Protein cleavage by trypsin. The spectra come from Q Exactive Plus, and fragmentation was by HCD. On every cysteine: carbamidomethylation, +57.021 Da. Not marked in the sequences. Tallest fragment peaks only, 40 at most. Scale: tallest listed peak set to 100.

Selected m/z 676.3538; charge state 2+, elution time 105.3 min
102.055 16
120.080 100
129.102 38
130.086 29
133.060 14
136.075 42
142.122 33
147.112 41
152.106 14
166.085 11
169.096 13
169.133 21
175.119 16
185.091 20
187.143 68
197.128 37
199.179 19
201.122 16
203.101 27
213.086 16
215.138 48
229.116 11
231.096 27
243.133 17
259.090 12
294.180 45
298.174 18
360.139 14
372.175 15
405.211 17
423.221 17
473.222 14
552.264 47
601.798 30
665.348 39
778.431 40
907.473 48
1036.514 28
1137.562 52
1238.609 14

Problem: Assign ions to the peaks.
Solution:
147.112,y1+
294.180,y2+
423.221,y3+
552.264,y4+
665.348,y5+
778.431,y6+
907.473,y7+
1036.514,y8+
1137.562,y9+
1238.609,y10+
215.138,b2+
129.102,y1-H2O+
130.086,y1-NH3+
405.211,y3-H2O+
197.128,b2-H2O+
298.174,b3-H2O+
187.143,a2+
185.091,internal TT-H2O
203.101,internal TT
213.086,internal TE-H2O
231.096,internal TE
243.133,internal EL
259.090,internal EE
360.139,internal TEE
372.175,internal EEL
473.222,internal TEEL
102.055,imm. E
120.080,imm. F

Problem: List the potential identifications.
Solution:
1. LTTEELIEQ[Deamidated]FK	very strong, 99%

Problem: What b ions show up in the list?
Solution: b2.

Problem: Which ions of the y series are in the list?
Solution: y1, y2, y3, y4, y5, y6, y7, y8, y9 and y10.

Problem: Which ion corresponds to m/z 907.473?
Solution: m/z 907.473 is due to y7+, that is, the last 7 residues (ELIEQFK), charge 1+.

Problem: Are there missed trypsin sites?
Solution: None.